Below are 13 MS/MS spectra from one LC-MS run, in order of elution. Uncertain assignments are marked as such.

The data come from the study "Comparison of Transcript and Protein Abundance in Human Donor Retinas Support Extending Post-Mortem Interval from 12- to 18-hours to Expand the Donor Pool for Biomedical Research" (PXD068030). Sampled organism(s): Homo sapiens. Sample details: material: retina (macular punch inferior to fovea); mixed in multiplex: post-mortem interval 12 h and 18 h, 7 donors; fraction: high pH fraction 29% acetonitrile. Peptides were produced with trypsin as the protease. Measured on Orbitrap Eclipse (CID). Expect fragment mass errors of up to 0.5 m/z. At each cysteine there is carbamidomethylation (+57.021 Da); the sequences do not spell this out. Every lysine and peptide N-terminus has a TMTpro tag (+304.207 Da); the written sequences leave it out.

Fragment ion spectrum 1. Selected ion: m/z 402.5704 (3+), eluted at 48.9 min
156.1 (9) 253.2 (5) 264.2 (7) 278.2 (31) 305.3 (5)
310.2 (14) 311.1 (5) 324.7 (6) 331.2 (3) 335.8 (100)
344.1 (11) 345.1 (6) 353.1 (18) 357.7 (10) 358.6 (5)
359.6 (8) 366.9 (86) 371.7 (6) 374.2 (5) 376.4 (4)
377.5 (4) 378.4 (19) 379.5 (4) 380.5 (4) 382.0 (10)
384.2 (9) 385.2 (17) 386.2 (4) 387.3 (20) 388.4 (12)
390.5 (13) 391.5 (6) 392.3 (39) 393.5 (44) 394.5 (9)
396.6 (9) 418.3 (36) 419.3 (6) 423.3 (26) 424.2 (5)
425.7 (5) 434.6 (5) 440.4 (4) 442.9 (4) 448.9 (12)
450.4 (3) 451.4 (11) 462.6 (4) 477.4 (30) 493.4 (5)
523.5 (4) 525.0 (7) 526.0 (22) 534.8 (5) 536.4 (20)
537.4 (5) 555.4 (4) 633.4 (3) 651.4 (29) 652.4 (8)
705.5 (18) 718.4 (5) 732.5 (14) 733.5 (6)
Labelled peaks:
y1 +H	156.1
y2 +P	253.2
y3 +G	310.2
y4 +L	423.3
y5 +L	536.4
y6 +D	651.4
b1 +L	418.3
b2 +H	555.4
b2²⁺	278.2
b3²⁺ +D	335.8
b4²⁺ +L	392.3
b5²⁺ +L	448.9
b6²⁺ +G	477.4
b7²⁺ +P	526.0
y6-H2O	633.4
parent-H2O³⁺	396.6
b1+i	419.3
y4+i	424.2
Putative peptide: LHDLLGPH (0.99)
Mods: only the fixed ones
Monoisotopic mass: 1204.6889 Da
Bonds covered: 7 of 7
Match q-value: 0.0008
Stretches of unproven order: none

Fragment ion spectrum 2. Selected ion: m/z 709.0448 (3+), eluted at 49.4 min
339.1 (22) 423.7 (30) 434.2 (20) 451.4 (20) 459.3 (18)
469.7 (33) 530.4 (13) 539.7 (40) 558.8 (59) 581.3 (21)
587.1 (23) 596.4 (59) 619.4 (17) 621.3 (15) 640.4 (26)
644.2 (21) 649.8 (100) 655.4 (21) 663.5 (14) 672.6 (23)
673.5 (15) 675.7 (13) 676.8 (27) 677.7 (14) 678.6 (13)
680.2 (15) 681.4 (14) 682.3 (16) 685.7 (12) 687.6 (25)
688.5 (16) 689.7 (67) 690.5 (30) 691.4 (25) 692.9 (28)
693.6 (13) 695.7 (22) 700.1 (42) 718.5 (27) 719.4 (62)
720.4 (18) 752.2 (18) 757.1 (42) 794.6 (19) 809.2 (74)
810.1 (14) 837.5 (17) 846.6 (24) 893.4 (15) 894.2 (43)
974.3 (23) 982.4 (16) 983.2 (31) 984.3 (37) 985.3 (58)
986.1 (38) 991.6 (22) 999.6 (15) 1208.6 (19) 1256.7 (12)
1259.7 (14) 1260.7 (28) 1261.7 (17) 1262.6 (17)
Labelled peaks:
y2 +CC	339.1
y6	719.4
y8 +GK	1208.6
y9²⁺ +A	640.4
b2 +EF	581.3
b3 +H	718.5
b4²⁺ +Q	423.7
b5²⁺ +A	459.3
b9²⁺	809.2
b10³⁺ +G	558.8
b11²⁺ +L	894.2
b12²⁺ +C	974.3
b1 or y3-H2O	434.2
b4 or y12²⁺	846.6
y6+i	720.4
Putative peptide: EFHQAGKPIGLCC (0.99)
Mods: only the fixed ones
Monoisotopic mass: 2124.1105 Da
Bonds covered: 9 of 12
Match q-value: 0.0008
Species: Homo sapiens
Stretches of unproven order: E1-F2, G6-K7, P8-I9

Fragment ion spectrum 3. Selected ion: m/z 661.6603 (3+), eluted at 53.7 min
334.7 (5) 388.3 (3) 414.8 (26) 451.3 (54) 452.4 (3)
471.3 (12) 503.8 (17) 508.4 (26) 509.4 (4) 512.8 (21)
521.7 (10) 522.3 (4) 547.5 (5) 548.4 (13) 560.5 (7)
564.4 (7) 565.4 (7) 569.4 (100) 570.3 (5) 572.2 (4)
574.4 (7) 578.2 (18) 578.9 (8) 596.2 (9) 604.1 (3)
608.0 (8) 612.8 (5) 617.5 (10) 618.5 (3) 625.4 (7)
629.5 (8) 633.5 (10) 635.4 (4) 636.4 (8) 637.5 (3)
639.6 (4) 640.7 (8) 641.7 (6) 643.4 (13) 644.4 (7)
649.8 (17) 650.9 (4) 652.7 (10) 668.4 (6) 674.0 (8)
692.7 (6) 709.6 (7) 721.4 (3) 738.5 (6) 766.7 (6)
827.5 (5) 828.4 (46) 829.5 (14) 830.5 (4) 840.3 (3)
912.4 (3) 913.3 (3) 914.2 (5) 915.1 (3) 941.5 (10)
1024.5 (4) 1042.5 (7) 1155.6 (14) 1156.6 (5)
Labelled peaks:
y1 +K	451.3
y2 +G	508.4
y3 +C	668.4
y3²⁺	334.7
y4 +C	828.4
y4²⁺	414.8
y7²⁺ +TTI	572.2
b7	1155.6
b7²⁺	578.2
b9²⁺ +CC	738.5
b7-H2O²⁺	569.4
b5²⁺ or y5²⁺	471.3
b6-H2O²⁺ or y6-H2O²⁺	512.8
y6²⁺ or b6²⁺	521.7
y5 or b5	941.5
y1+i	452.4
y2+i	509.4
y4+i	829.5
b7+i	1156.6
Putative peptide: N[Deamidated]CM[Oxidation]LTTICCGK (0.80)

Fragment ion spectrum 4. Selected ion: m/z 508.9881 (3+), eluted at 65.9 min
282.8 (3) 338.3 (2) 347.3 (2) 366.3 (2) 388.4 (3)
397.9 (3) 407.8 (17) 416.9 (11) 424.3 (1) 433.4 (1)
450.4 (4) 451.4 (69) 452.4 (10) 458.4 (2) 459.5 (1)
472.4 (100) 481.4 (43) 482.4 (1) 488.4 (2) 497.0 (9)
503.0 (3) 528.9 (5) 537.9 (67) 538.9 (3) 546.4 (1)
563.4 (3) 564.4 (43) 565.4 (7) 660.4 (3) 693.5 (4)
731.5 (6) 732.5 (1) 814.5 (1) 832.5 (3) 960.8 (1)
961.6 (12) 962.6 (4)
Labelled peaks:
y1 +K	451.4
y2 +L	564.4
y2²⁺	282.8
y3 +E	693.5
y3²⁺	347.3
y4²⁺ +T	397.9
b3 +LLE	660.4
b4 +A	731.5
b4²⁺	366.3
b5 +T	832.5
b5²⁺	416.9
b6 +E	961.6
b6²⁺	481.4
b7²⁺ +L	537.9
b5-H2O²⁺	407.8
b6-H2O²⁺	472.4
b7-H2O²⁺	528.9
y1+i	452.4
y2+i	565.4
b4+i	732.5
b6+i	962.6
Putative peptide: LLEATELK (0.90)
Mods: only the fixed ones
Monoisotopic mass: 1523.9420 Da
Bonds covered: 5 of 7
Stretches of unproven order: L1-E3

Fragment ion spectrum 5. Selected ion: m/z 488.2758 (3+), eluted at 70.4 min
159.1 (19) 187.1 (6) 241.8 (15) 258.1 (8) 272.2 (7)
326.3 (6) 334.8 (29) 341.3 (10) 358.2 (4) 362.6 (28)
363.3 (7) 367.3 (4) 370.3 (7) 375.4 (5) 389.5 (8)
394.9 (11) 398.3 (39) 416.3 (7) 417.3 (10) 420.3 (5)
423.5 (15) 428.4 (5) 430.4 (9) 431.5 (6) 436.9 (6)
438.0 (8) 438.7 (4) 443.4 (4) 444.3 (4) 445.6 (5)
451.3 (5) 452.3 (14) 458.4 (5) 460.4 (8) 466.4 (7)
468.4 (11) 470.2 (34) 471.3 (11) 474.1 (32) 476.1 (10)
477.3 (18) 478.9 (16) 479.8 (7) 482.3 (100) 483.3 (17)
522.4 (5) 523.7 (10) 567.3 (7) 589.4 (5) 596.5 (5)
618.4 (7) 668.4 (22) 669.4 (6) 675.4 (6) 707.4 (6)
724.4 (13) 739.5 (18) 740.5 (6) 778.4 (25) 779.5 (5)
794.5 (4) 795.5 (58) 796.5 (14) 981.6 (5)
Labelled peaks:
y2 +PR	272.2
y4 +PL	482.3
y4²⁺	241.8
y5 +W	668.4
y5²⁺	334.8
y6 +A	739.5
y6²⁺	370.3
y8²⁺ +FR[Deamidated]	522.4
b1 +D	420.3
b2 +F	567.3
b3 +R[Deamidated]	724.4
b3²⁺	362.6
b4 +A	795.5
b4²⁺	398.3
b5 +W	981.6
b7²⁺ +PL	596.5
y3-H2O	367.3
b3-NH3	707.4
b4-NH3	778.4
immonium W	159.1
y4+i	483.3
y5+i	669.4
y6+i	740.5
b4-NH3+i	779.5
b4+i	796.5
Putative peptide: DFR[Deamidated]AWPLPR (0.90)
Mods: citrullination on R3
Monoisotopic mass: 1461.8053 Da
Bonds covered: 6 of 8
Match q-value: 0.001
Species: Homo sapiens
Stretches of unproven order: P6-L7, P8-R9

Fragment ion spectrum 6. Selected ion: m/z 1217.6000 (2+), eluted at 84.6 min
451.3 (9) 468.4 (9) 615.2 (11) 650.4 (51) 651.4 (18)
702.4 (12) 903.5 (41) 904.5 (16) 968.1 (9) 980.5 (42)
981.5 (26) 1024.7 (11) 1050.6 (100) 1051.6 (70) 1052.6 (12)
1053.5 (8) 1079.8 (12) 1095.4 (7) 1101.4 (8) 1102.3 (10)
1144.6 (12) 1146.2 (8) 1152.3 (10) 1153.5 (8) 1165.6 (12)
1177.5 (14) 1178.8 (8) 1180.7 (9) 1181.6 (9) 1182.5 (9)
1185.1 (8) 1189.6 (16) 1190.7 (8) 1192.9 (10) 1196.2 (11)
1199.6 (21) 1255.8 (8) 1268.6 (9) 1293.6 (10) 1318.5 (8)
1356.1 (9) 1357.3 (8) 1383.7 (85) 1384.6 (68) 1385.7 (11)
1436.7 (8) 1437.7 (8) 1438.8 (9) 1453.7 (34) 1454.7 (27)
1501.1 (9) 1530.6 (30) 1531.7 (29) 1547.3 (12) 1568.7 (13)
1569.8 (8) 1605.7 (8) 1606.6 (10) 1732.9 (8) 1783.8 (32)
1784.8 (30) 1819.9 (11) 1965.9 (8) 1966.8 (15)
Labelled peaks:
y6	650.4
y9 +PGV	903.5
y10 +F	1050.6
y11 +D	1165.6
y13 +GA	1293.6
y14 +C	1453.7
y15 +D	1568.7
y18 +FSY	1965.9
b1 +Y	468.4
b2 +F	615.2
b3 +S	702.4
b5 +YD	980.5
b8 +CGA	1268.6
b9 +D	1383.7
b10 +F	1530.6
b13 +PGV	1783.8
y14-NH3	1436.7
y6+i	651.4
y9+i	904.5
b5+i	981.5
y10+i	1051.6
b9+i	1384.6
y14-NH3+i	1437.7
y14+i	1454.7
b10+i	1531.7
y15+i	1569.8
b13+i	1784.8
Putative peptide: YFSYDCGADFPGVPLAPPR at M+1 (0.99)
Mods: only the fixed ones
Monoisotopic mass: 2432.1796 Da
Bonds covered: 10 of 18
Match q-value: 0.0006
Species: Homo sapiens
Stretches of unproven order: G7-A8, P11-V13, P14-R19

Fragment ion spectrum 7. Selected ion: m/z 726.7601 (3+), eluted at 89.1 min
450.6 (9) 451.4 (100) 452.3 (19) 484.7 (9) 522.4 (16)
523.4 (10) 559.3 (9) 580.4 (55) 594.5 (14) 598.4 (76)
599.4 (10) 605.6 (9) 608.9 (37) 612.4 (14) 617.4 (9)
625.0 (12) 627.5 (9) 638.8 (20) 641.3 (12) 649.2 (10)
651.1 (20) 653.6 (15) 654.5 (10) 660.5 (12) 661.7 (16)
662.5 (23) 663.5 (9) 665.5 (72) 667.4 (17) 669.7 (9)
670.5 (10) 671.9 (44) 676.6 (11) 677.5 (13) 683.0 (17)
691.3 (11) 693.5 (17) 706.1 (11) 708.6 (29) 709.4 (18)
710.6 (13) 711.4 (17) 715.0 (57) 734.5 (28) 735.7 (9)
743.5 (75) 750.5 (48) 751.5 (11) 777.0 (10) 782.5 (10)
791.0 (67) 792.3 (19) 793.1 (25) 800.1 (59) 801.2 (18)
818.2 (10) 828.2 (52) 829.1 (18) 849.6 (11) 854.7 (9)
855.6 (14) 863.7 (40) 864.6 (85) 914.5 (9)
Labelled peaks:
y1 +K	451.4
y2 +E	580.4
y3 +L	693.5
y4 +G	750.5
y5 +V	849.6
b3 +LNQ	660.5
b7²⁺	559.3
b8²⁺ +V	608.9
b9²⁺ +L	665.5
b10²⁺ +V	715.0
b11²⁺ +G	743.5
b12²⁺ +L	800.1
b13²⁺ +E	864.6
b12-H2O²⁺	791.0
y1+i	452.3
y4+i	751.5
Putative peptide: LNQNLN[Deamidated]DVLVGLEK (0.30); else LNQN[Deamidated]LNDVLVGLEK (0.25); else LN[Deamidated]QNLNDVLVGLEK (0.25); else LNQ[Deamidated]NLNDVLVGLEK (0.05)
Localization is not certain.
Species: Homo sapiens

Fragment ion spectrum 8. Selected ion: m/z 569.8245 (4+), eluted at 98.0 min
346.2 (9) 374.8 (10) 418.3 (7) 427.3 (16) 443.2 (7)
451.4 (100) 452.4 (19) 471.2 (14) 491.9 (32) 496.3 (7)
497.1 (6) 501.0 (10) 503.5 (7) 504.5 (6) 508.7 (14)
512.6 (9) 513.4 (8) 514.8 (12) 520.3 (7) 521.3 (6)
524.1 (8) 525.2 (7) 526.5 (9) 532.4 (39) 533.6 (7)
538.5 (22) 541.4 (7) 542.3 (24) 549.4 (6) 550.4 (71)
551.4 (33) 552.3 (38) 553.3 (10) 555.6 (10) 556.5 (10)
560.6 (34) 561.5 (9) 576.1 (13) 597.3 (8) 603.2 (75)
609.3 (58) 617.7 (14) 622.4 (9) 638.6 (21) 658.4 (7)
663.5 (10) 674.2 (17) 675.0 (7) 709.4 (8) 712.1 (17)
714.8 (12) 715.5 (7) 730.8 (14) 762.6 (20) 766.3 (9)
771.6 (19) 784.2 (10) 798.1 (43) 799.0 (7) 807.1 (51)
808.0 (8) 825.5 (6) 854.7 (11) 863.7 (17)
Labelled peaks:
y1 +K	451.4
y2 +V	550.4
y3 +I	663.5
y9²⁺	638.6
y10²⁺ +F	712.1
y12²⁺ +GS	784.2
b3 +SET	622.4
b4 +S	709.4
b5 +G	766.3
b10²⁺	658.4
b11²⁺ +L	714.8
b12²⁺ +L	771.6
b13²⁺ +A	807.1
b14²⁺ +I	863.7
y2-H2O	532.4
b13-H2O²⁺	798.1
a6	825.5
y1+i	452.4
y2-H2O+i	533.6
y2+i	551.4
Putative peptide: SETSGSFEDALLAIVK at M+1 (0.99)
Mods: only the fixed ones
Monoisotopic mass: 2274.2604 Da
Bonds covered: 11 of 15
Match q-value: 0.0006
Species: Homo sapiens
Stretches of unproven order: S1-T3, E8-A10

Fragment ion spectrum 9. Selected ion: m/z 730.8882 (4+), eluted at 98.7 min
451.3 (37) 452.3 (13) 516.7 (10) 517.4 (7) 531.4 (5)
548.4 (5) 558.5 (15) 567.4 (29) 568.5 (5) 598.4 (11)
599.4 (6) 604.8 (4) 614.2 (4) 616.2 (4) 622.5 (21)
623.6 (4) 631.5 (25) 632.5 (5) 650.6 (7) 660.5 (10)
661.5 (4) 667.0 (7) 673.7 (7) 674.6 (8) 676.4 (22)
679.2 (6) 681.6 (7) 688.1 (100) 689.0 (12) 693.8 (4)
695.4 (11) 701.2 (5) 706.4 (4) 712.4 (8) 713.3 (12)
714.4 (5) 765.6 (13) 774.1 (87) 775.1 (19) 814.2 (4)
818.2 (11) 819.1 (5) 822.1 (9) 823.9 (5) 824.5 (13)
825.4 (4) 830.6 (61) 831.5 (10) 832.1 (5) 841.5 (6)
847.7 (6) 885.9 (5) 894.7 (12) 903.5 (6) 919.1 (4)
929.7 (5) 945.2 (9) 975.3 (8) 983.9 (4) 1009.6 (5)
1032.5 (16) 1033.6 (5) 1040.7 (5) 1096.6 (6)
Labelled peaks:
y1 +K	451.3
y2 +F	598.4
y3 +N	712.4
y4 +E	841.5
y11²⁺	830.6
y12²⁺ +Q	894.7
y13²⁺ +T	945.2
y14²⁺ +E	1009.6
b2 +LL	531.4
b3 +E	660.5
b5 +NE	903.5
b6 +E	1032.5
b7²⁺ +T	567.4
b8²⁺ +Q	631.5
b9²⁺ +I	688.1
y3-NH3	695.4
y4-NH3	824.5
y10²⁺ or b11²⁺	774.1
y1+i	452.3
b3+i	661.5
y4-NH3+i	825.4
b6+i	1033.6
Putative peptide: LLENEETQIN[Deamidated]GFCIIENFK (0.85)
Mods: deamidation on N10
Monoisotopic mass: 2919.5185 Da
Bonds covered: 11 of 18
Species: Homo sapiens
Stretches of unproven order: L1-L2, N4-E5, N10-I15

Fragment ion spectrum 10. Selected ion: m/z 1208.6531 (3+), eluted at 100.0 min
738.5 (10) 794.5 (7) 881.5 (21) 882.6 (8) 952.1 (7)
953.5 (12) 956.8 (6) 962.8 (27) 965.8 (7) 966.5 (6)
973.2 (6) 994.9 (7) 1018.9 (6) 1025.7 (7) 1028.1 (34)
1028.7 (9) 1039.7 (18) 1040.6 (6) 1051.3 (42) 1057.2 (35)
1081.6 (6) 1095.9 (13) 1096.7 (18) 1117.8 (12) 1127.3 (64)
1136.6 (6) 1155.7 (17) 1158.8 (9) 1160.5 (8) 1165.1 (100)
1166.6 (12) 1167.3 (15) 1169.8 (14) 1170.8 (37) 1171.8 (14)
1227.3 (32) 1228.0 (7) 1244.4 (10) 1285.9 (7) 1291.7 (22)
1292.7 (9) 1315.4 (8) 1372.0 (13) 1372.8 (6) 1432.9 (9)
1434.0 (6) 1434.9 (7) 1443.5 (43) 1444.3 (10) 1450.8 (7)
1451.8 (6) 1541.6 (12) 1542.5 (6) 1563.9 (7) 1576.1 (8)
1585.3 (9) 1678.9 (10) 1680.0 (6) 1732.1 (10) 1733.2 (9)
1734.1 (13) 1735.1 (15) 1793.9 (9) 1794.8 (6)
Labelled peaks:
y8	1165.1
y15	1793.9
y20²⁺	1169.8
b9	1285.9
b15²⁺	965.8
y11-NH3	1432.9
y18-H2O²⁺	1039.7
b8-NH3	1155.7
y11-NH3+i	1434.0
y15+i	1794.8
Putative peptide: LSFSMQSSLELNGMTGADVADVPPPLPLK at M+1 (0.35); else VAQTEFDRQAEVTRLLLEGISSTHVNHLR (0.05)
Another sequence also explains some of the peaks.

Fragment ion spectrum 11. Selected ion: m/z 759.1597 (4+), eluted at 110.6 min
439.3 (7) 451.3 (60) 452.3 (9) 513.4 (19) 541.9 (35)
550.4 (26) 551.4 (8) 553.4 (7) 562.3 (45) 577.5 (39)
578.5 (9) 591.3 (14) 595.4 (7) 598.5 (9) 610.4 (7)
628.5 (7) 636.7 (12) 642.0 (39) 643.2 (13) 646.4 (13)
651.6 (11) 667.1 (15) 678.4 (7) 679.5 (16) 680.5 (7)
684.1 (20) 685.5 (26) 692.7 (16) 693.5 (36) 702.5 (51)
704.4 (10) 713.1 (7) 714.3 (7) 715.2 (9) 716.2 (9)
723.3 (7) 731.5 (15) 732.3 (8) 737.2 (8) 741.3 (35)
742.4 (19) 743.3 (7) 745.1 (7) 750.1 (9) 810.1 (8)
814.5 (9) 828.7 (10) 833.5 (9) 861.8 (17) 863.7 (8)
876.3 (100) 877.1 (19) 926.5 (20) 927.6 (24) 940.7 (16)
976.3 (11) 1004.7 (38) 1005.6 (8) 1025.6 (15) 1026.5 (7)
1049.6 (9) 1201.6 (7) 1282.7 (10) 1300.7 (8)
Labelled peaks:
y1 +K	451.3
y2 +V	550.4
y3 +E	679.5
y14²⁺	876.3
y16²⁺ +AE	976.3
y17²⁺ +G	1004.7
b5	926.5
b6 +V	1025.6
b7²⁺ +G	541.9
b8²⁺ +A	577.5
b9 +E	1282.7
b9²⁺	642.0
b13-H2O²⁺	810.1
y15²⁺ or y6	940.7
y1+i	452.3
y3+i	680.5
b6+i	1026.5
Putative peptide: VFMEDVGAEPGSILTELGGFEVK at M+1 (0.90)
Mods: only the fixed ones
Monoisotopic mass: 3031.6073 Da
Bonds covered: 8 of 22
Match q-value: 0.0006
Species: Homo sapiens
Stretches of unproven order: V1-D5, P10-F20

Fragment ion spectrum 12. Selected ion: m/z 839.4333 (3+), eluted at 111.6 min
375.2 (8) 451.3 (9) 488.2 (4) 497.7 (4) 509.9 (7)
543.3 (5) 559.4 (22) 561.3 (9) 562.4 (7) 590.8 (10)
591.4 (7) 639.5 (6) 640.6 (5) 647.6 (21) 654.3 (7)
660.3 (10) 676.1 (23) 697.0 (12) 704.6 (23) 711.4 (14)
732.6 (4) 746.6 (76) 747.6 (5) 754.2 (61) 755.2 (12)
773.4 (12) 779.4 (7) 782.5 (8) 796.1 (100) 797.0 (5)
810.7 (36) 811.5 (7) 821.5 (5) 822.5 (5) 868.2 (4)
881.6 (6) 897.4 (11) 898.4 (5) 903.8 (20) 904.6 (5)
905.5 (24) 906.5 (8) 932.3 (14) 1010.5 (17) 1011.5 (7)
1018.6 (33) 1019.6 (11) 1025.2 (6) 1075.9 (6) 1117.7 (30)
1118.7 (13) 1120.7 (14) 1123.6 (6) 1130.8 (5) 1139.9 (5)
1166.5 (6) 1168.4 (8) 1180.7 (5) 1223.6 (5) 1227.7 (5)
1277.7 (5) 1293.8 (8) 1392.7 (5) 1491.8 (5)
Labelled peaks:
y6	654.3
y7 +G	711.4
y8 +A	782.5
y9 +D	897.4
y10 +I	1010.5
y12 +GV	1166.5
y13 +G	1223.6
b5	881.6
b7 +LE	1123.6
b8 +G	1180.7
b9 +L	1293.8
b9²⁺	647.6
b10²⁺ +G	676.1
b11²⁺ +G	704.6
b12²⁺ +V	754.2
b14²⁺ +ID	868.2
b15²⁺ +A	903.8
b16²⁺ +G	932.3
b19²⁺ +GET	1075.9
b20²⁺ +Q	1139.9
b21²⁺ +G	1168.4
y4-NH3	451.3
b20-H2O²⁺	1130.8
b13²⁺ or b4	810.7
y9+i	898.4
y10+i	1011.5
Putative peptide: YLQTALEGLGGVIDAGGETQGY (0.90)
Mods: only the fixed ones
Monoisotopic mass: 2515.2767 Da
Bonds covered: 14 of 21
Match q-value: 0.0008
Species: Homo sapiens
Stretches of unproven order: Y1-A5, L6-E7, G17-T19

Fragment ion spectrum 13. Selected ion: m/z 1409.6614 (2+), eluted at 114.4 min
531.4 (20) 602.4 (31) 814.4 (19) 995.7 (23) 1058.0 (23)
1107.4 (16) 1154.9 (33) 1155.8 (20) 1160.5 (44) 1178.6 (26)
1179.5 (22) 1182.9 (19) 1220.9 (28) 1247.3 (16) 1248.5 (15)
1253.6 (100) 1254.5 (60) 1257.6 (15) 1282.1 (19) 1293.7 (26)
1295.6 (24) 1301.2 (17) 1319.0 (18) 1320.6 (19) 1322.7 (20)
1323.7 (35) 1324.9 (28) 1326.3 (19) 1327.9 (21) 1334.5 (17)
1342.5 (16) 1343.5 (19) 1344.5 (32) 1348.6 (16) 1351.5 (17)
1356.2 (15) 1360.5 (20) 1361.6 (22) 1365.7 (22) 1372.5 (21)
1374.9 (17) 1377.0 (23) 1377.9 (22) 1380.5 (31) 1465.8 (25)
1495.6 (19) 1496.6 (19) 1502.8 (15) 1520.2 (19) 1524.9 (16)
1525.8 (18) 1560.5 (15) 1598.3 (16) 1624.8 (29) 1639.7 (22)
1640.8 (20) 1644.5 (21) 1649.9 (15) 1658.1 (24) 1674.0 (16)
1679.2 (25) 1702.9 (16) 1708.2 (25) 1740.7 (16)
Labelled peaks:
y10	1178.6
y11 +D	1293.7
y13 +SD	1495.6
y14 +E	1624.8
b2 +LL	531.4
b3 +A	602.4
b5 +PD	814.4
b9	1322.7
b11 +SD	1524.9
b12 +D	1639.7
y10-H2O	1160.5
y10+i	1179.5
b11+i	1525.8
b12+i	1640.8
Putative peptide: LLAPDMFTESDDMFAAYFDSAR at M+1 (0.70)